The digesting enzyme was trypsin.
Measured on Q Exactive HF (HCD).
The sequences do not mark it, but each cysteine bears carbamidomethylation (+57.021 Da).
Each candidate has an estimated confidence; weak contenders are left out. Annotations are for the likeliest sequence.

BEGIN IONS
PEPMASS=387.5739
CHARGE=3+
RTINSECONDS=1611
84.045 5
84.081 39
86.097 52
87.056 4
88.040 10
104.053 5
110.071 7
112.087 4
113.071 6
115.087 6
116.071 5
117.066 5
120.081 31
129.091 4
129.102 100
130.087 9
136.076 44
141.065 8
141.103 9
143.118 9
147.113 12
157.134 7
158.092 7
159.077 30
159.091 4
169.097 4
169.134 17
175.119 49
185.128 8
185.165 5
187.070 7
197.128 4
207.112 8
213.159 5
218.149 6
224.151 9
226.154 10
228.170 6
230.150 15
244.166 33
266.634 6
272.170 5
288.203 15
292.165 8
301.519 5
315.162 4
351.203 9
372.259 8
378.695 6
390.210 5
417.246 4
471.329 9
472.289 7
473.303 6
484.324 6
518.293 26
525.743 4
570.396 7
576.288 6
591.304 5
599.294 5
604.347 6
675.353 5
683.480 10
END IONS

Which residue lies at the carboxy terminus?
Lysine, i.e. K.

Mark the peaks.
147.113 -> y1 +K, 244.166 -> y2 +P, 372.259 -> y3 +K, 471.329 -> y4 +V, 570.396 -> y5 +V, 683.480 -> y6 +L, 187.070 -> b2 +DA, 129.102 -> y1-H2O, 130.087 -> y1-NH3, 226.154 -> y2-H2O, 88.040 -> a1, 159.077 -> a2, 84.081 -> immonium K-NH3, 86.097 -> immonium L/I, 136.076 -> immonium Y

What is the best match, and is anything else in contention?
DAYKLVVKPK, probability 99%

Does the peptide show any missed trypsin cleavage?
1 in total, after K4.

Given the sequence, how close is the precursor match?
The calculated m/z is 387.5728, so the error is +2.9 ppm.

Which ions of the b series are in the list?
b2.